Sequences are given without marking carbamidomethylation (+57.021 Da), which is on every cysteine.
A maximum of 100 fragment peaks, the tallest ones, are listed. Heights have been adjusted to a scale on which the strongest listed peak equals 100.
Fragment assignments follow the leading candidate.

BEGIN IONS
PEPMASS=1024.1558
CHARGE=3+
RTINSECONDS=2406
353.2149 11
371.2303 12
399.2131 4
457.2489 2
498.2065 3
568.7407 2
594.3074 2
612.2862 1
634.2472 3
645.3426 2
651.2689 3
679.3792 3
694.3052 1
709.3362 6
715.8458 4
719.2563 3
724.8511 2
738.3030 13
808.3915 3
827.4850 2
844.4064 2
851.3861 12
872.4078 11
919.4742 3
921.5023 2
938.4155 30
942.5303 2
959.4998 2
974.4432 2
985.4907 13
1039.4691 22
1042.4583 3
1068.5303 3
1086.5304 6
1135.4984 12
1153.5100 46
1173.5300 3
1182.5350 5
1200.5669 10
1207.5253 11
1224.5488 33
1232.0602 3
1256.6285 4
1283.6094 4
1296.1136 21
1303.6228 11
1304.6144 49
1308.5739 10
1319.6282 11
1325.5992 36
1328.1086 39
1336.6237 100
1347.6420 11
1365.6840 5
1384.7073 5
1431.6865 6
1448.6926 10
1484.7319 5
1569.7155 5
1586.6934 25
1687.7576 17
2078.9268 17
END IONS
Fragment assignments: y(3) 498.21, y(4) 651.27, y(5) 738.30, y(6) 851.39, y(7) 938.42, y(8) 1039.47, y(9) 1153.51, y(10) 1224.55, y(11) 1325.60, y(14) 1586.69, y(15) 1687.76, y(18) 2078.93, y(23)++ 1336.62, b(13) 1484.73, b(26)++ 1448.69, y(4)-NH3 634.25, y(9)-H2O 1135.50, y(9)-NH3++ 568.74, y(10)-NH3 1207.53, y(11)-NH3 1308.57, y(23)-CH4SO++ 1304.61, y(23)-NH3++ 1328.11, b(12)-H2O 1365.68, internal PIVM[Oxidation] 457.25, internal PIVM[Oxidation]H 594.31, internal PIVM[Oxidation]HD 709.34
Best candidate: ELGVPIVM[Oxidation]HDYLTGGFTANTSLSH[Oxidation]YCR 0.80; alternatively ELGVPIVMH[Oxidation]DYLTGGFTANTSLSH[Oxidation]YCR 0.05
The peaks do not settle the modification site.
Protein match: Ribulose bisphosphate carboxylase large chain (rbcL, O03042); Residues: 259-285; Species: Arabidopsis thaliana

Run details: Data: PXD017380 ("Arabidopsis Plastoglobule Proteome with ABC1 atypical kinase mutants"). The sample was taken from Arabidopsis thaliana. Protein cleavage by trypsin. MS used: Q Exactive.